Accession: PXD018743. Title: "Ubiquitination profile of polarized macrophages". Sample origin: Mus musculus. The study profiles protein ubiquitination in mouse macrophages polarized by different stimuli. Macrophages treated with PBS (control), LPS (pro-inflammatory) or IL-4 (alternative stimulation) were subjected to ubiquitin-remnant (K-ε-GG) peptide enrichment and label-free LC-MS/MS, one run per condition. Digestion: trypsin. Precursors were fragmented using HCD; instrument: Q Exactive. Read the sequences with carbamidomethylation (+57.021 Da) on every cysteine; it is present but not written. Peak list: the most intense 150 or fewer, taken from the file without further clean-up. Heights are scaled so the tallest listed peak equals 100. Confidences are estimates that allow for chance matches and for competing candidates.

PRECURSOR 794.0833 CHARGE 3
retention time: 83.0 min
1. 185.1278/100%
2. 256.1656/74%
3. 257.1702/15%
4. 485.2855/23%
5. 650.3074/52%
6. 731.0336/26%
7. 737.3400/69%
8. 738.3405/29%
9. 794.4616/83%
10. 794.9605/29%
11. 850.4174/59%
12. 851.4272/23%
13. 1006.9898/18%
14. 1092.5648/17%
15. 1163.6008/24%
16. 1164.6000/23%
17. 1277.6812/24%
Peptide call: LAALSQYEEVLAK(gg)LSSTATDR
Assignment confidence: high, 90%
Chemical formula: C102H170N28O37
Share of listed intensity explained: 70%
Cleavages seen: 7 of 20
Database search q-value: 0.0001
Taxon: Mus musculus
Observed mass: 2379.228 Da
Stretches of unproven order: L1-A2, L4-L11, S16-R21
Interpreted peaks: b2 185.1278, b3 256.1656, b3 iso1 257.1702, y6 650.3074, y7 737.3400, y7 iso1 738.3405, y8 850.4174, y8 iso1 851.4272, y9 1092.5648, y10 1163.6008, y10 iso1 1164.6000